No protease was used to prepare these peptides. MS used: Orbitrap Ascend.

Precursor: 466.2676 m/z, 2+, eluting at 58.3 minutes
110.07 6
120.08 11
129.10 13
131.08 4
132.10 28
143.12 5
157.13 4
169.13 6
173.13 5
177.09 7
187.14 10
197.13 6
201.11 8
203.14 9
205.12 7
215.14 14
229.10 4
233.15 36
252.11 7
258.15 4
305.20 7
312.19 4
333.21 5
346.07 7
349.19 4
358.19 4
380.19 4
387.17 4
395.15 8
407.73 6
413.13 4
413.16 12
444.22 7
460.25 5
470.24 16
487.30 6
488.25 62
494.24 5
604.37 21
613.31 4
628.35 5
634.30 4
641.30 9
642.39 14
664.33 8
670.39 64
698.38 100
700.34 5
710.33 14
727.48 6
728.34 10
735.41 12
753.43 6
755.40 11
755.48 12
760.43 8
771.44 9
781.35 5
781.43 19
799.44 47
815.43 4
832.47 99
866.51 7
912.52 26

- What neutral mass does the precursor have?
  With 1.00728 as the proton mass, (m/z − 1.00728) × 2 = 930.521 Da.

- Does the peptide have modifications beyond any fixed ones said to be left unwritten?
  None to report.

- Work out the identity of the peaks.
  y2 at 205.12; y3 at 333.21; y6 at 604.37; y7 at 735.41; y8 at 832.47; b2 at 197.13; b8++ at 407.73; y4-NH3++ at 215.14; y8-NH3 at 815.43; a2 at 169.13; int(PMSA) at 387.17; int(PMSALK) at 628.35

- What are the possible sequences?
  VPMSALKSV (99%)